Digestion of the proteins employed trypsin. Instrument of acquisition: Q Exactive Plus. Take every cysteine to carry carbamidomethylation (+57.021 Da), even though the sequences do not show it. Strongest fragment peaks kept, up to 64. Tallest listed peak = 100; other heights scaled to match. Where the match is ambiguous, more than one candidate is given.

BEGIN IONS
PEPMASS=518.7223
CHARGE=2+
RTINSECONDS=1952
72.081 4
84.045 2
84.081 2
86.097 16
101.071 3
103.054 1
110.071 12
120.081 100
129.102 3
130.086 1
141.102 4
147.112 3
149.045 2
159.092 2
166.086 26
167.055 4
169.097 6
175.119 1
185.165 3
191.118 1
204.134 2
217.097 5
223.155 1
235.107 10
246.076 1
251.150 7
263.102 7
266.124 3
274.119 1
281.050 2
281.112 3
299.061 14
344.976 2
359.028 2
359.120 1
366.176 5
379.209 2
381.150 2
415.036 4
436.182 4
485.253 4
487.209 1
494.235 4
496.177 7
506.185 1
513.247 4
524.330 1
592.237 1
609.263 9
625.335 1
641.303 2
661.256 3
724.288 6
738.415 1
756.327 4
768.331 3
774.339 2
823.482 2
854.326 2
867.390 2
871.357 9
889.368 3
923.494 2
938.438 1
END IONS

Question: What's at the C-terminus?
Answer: Phenylalanine (F)

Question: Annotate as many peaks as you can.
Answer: 120.081: F immonium, 166.086: y1, 86.097: L/I immonium, 110.071: H immonium, 235.107: a2, 871.357: b7, 251.150: int LH, 263.102: b2, 496.177: int HQDD, 366.176: int DLH, 494.235: int DLHQ, 513.247: b4, 756.327: b6, 485.253: a4, 436.182: b7^2+, 281.112: y2, 101.071: Q immonium, 661.256: y5, 889.368: y7, 266.124: int HQ, 641.303: b5, 379.209: int LHQ, 854.326: b7-NH3, 84.045: Q-NH3 immonium, 774.339: y6, 381.150: int HQD, 506.185: y4-H2O, 359.120: int QDD, 223.155: int LH-CO

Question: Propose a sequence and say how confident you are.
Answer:
1) FDLHQDDF | 99%

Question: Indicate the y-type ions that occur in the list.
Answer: y1, y2, y5, y6 and y7.

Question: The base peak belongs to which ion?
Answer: That peak, m/z 120.081, is F immonium: the immonium ion of phenylalanine.